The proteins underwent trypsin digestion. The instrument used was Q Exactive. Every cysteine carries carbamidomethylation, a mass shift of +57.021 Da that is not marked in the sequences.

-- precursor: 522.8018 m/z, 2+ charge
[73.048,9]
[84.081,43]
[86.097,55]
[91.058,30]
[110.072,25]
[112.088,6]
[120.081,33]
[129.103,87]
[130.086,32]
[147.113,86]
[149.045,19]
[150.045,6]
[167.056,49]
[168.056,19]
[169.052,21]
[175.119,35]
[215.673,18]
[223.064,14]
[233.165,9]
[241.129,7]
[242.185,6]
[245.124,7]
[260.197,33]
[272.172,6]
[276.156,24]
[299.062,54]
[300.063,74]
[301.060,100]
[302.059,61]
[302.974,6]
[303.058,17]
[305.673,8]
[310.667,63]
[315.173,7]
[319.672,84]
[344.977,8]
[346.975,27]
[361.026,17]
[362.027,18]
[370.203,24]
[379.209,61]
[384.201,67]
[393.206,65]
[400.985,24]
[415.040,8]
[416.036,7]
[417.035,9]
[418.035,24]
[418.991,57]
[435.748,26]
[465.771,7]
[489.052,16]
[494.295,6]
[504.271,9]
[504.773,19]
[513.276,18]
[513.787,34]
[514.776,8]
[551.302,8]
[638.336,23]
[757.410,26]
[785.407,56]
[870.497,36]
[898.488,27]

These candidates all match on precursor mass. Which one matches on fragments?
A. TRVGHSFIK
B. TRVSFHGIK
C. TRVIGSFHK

Answer: A (TRVGHSFIK). Matched b and y ions: 10 for A, 5 for B and 2 for C.

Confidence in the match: fairly confident
Annotated peaks: 147.113 y1, 260.197 y2, 494.295 y4, 551.302 b5, 276.156 b5(2+), 638.336 b6, 319.672 b6(2+), 785.407 b7, 393.206 b7(2+), 898.488 b8, 129.103 y1-H2O, 130.086 y1-NH3, 242.185 y2-H2O, 241.129 b2-NH3, 310.667 b6-H2O(2+), 384.201 b7-H2O(2+), 757.410 a7, 870.497 a8, 84.081 K-NH3 immonium, 86.097 L/I immonium, 110.072 H immonium, 112.088 R-NH3 immonium, 120.081 F immonium